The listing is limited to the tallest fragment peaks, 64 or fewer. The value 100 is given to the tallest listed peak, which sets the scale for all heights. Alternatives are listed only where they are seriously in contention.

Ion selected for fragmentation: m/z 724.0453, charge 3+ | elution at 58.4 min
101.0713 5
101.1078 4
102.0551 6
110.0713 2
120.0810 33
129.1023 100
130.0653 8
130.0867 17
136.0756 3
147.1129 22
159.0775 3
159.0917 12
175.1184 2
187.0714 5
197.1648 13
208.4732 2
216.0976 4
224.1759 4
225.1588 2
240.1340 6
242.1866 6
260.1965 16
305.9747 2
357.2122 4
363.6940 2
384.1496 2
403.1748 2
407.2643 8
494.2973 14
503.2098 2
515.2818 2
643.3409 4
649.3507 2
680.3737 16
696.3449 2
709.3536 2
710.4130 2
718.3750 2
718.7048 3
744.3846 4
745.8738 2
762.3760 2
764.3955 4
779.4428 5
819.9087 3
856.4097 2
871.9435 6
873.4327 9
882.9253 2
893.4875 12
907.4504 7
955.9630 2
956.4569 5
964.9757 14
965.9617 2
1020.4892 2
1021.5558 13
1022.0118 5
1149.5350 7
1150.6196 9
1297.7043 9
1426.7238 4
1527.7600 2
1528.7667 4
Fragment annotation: Imm-Q 101.0713; a1 101.1078; Imm-E 102.0551; Imm-F 120.0810; y1-H2O 129.1023; y1-NH3 130.0867; y1 147.1129; internal-AS 159.0775; Imm-W 159.0917; internal-DA 187.0714; internal-SQ 216.0976; b2-H2O 224.1759; b2-NH3 225.1588; b2 242.1866; y2 260.1965; b3 357.2122; b7-H2O^2 363.6940; y3 407.2643; y4 494.2973; b5 515.2818; b6 643.3409; y10^2 649.3507; y5 680.3737; b12^2 696.3449; p-NH3^3 718.3750; p-NH3^3 M+1 718.7048; b7 744.3846; b13^2 745.8738; y12^2 764.3955; y6 779.4428; y13-NH3^2 819.9087; b8-NH3 856.4097; y14^2 871.9435; b8 873.4327; y7 893.4875; y15^2 907.4504; b16^2 955.9630; y16-NH3^2 956.4569; y16^2 964.9757; b9 1020.4892; b10 1149.5350; y9 1150.6196; y10 1297.7043; y11 1426.7238; y12 1527.7600
Matches:
#1 KIDASQTEFEKNVWSFLK [0.99]
Mods: none
Elemental formula: C100H152N24O30
Theoretical neutral mass: 2169.1106 Da
Protein match: Protein transport protein Sec31A (SEC31A, O94979)
Residues: 461-478
Species: Homo sapiens
Measured neutral mass: 2169.114 Da
Residues the ladder does not order: K1-I2

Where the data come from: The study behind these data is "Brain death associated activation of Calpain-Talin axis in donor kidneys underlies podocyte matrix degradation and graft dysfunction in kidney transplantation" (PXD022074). Sample: Homo sapiens. Conditions of this sample: run type: fraction series; material: kidney cortex biopsy, pooled; fraction: gel slice 06. The digest was prepared with trypsin. Instrument | Q Exactive HF.